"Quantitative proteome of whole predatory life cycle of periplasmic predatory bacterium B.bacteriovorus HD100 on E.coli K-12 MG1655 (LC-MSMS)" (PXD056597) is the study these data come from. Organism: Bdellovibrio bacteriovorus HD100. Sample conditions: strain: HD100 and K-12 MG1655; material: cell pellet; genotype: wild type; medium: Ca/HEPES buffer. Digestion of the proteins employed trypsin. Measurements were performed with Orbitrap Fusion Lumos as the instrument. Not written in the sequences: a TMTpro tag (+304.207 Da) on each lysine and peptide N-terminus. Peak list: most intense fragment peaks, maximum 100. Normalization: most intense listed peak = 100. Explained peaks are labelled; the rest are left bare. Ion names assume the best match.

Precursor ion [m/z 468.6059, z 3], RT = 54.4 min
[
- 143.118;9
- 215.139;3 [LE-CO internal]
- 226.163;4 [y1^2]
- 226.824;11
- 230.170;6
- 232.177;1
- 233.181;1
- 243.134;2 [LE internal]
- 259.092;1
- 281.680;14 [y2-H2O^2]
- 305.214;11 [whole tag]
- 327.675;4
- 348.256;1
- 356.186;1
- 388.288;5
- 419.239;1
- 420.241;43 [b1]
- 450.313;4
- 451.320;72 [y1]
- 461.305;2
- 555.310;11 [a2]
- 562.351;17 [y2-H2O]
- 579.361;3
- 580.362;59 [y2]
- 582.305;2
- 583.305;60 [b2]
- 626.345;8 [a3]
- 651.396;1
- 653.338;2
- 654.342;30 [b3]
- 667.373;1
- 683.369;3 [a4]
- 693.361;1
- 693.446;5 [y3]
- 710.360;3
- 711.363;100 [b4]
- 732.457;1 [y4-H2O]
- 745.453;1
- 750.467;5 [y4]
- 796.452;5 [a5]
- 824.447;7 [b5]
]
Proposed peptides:
- DYAGLEK (almost certain)
Modified residues: only the fixed ones
Theoretical neutral mass: 1402.7953 Da
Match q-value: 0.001
Protein: Adventurous gliding motility protein U (AZI86_10310, A0A150WSN9)
Location: 644-650
Organism: Bdellovibrio bacteriovorus
Residues the ladder does not order: none